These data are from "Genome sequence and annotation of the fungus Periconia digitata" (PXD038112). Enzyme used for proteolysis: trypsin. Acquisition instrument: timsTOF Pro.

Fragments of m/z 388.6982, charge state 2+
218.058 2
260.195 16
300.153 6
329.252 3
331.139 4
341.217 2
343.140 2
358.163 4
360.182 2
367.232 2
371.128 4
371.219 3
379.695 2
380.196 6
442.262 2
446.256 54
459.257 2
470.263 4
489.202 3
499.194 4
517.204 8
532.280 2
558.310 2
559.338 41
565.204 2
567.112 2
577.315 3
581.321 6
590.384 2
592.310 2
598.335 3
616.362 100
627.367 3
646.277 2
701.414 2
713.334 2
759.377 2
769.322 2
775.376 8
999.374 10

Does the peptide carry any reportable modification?
Yes, report carbamidomethylation on C1.

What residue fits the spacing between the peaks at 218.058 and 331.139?
Measured gap 113.081 versus residue mass 113.084: a match to leucine or isoleucine (L/I).

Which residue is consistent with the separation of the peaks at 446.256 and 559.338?
For a gap of 113.082, the match is leucine or isoleucine (L/I), with residue mass 113.084.

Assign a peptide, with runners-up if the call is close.
C[Carbamidomethyl]GLGELK [0.98]

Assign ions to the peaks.
616.362 y6, 446.256 y4, 559.338 y5, 260.195 y2, 517.204 b5, 300.153 internal-LGE, 499.194 b5-H2O, 331.139 b3, 218.058 b2, 379.695 precursor-H2O^2

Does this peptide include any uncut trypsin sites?
None were missed.

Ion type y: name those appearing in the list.
y2, y4, y5 and y6.

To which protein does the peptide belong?
fumarate hydratase (PDIGIT_LOCUS1546, A0A9W4U513), residues 381 to 387.